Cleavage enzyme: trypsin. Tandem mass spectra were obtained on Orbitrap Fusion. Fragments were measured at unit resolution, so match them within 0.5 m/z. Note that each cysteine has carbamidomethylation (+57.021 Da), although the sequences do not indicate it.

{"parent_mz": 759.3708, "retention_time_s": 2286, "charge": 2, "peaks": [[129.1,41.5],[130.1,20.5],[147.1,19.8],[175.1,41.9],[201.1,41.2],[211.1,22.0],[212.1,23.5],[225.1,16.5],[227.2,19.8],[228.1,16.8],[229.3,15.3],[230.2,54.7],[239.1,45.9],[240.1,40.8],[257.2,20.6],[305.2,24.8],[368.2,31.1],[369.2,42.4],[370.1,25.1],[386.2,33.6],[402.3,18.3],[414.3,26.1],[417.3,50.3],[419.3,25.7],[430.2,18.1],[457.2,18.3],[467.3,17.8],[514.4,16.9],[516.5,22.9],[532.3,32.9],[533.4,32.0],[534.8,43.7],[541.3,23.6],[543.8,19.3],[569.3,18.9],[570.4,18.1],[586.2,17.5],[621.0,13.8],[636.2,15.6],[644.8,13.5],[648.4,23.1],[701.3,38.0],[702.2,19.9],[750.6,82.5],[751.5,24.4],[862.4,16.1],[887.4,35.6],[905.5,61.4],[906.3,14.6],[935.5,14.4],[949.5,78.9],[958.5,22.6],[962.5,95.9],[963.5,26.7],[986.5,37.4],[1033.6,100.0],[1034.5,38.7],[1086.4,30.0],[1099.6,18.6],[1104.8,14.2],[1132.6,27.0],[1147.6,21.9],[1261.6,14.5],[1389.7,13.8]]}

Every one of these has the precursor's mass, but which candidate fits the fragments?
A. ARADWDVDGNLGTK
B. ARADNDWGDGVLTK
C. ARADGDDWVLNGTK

Which one? C, ARADGDDWVLNGTK. In terms of matched b and y ions, the counts are 9 for A, 5 for B and 13 for C.

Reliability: confident
What each peak is: parent-H2O++ (750.6) | y1-H2O (129.1) | b7 (701.3) | b9 (986.5) | b8 (887.4) | y5 (532.3) | b4 (414.3) | y4 (419.3) | y3 (305.2) | b2-NH3 (211.1) | b7 iso1 (702.2) | y1 (147.1) | b6-NH3 (569.3) | b10 (1099.6) | y4-NH3 (402.3) | b6 (586.2) | y10 (1104.8)